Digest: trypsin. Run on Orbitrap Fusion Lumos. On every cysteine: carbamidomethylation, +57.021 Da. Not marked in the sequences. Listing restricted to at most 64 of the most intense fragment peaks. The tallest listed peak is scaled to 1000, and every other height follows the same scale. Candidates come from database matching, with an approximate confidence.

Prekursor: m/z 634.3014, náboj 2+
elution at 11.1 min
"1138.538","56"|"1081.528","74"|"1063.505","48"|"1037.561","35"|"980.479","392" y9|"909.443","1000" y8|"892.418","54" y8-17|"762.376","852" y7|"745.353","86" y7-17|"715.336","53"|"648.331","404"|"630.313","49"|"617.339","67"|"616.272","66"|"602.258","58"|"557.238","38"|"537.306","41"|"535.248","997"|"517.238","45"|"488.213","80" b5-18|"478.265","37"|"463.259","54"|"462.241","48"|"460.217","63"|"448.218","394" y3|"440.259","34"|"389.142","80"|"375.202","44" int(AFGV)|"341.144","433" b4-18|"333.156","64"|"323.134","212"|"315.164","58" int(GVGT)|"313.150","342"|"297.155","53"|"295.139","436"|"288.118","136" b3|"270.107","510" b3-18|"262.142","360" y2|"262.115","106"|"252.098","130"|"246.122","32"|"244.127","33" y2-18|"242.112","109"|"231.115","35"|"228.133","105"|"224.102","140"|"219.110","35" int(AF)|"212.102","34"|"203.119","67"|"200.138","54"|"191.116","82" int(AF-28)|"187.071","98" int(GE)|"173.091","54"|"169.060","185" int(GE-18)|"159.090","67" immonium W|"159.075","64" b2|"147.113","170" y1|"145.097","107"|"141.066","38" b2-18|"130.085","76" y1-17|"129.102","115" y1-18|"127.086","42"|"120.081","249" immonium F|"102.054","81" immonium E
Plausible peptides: {"TGEAFGVGTWDK": "confident"}
Mass error: +0.1 ppm
Share of listed intensity explained: 56%
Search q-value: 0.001
Measured neutral mass: 1266.588 Da
Residues the ladder does not order: T1-G2, G6-T9